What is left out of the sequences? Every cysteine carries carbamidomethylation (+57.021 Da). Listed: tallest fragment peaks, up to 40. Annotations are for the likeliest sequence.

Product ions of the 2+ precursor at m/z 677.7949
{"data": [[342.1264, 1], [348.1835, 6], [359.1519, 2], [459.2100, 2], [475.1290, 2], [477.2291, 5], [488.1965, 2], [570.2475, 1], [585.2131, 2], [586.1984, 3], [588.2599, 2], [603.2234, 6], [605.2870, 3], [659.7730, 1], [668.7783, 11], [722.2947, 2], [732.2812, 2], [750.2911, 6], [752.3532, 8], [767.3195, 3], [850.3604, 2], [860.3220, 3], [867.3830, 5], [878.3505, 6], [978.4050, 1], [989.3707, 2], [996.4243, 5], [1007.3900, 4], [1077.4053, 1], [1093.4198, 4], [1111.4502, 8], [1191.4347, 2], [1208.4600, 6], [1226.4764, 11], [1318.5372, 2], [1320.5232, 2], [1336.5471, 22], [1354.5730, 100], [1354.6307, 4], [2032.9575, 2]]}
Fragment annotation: [(348.1835, "y3"), (477.2291, "y4"), (605.2870, "y5"), (752.3532, "y6"), (867.3830, "y7"), (996.4243, "y8"), (1111.4502, "y9"), (1226.4764, "y10"), (359.1519, "b3"), (488.1965, "b4"), (603.2234, "b5"), (750.2911, "b6"), (878.3505, "b7"), (1007.3900, "b8"), (1208.4600, "b10"), (588.2599, "y5-NH3"), (850.3604, "y7-NH3"), (978.4050, "y8-H2O"), (342.1264, "b3-NH3"), (585.2131, "b5-H2O"), (586.1984, "b5-NH3"), (732.2812, "b6-H2O"), (1077.4053, "b9-NH3"), (1191.4347, "b10-NH3"), (722.2947, "a6"), (668.7783, "prec-H2O 2+"), (1354.5730, "prec"), (475.1290, "internal DDED")]
Call: KDDEDFQESNK
ID confidence: 99%
Alternative assignments: none found
Mods: none | Matched intensity: 82% | Bonds covered: 9 of 10

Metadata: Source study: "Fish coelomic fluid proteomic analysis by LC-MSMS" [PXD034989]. Digestion enzyme: trypsin. The data come from timsTOF Pro.